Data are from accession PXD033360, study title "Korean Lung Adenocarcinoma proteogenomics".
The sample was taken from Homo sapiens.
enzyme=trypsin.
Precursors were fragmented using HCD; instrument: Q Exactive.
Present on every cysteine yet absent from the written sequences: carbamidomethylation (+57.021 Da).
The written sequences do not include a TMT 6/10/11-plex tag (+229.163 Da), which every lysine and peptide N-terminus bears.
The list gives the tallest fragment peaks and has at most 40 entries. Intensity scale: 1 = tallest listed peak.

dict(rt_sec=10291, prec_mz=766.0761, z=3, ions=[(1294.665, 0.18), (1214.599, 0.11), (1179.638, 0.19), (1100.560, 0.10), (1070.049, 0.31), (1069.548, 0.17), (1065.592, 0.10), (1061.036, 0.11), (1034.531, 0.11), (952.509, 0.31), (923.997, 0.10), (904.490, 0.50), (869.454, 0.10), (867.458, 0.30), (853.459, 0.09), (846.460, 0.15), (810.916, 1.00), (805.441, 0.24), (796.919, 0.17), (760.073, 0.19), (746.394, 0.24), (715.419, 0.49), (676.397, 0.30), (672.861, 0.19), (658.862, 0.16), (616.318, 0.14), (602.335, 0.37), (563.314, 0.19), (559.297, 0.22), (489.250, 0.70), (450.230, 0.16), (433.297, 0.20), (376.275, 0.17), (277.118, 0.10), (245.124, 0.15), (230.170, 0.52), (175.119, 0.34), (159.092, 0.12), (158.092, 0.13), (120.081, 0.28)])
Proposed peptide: SGDLLMRDNLFEIITSSR (0.99)
Chemical formula: C96[13C]4H167N26[15N]O32S; Calculated monoisotopic mass: 2295.2096 Da; Precursor mass error: -1.3 ppm; Matched intensity: 82%; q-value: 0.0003; From protein: Pleckstrin homology domain-containing family A member 2 (PLEKHA2, Q9HB19); Protein positions: 257-274; Precursor neutral mass: 2295.206 Da
Fragment matches:
- b12 2+, 810.92
- b3, 489.25
- intact tag, 230.17
- y15 2+, 904.49
- b5, 715.42
- b4, 602.34
- y1, 175.12
- y8, 952.51
- y6, 676.40
- b13 2+, 867.46
- imm(F), 120.08
- y7, 805.44
- b11 2+, 746.39
- b8 2+, 559.30
- precursor-H2O 3+, 760.07
- y10, 1179.64
- y5, 563.31
- b10 2+, 672.86
- y11, 1294.67
- y4, 450.23
- b6, 846.46
- y2-NH3, 245.12
- b9 2+, 616.32
- y1-NH3, 158.09
- b9-NH3, 1214.60
- y9, 1065.59
- b8-NH3, 1100.56
- int. FE, 277.12
- b14 2+, 924.00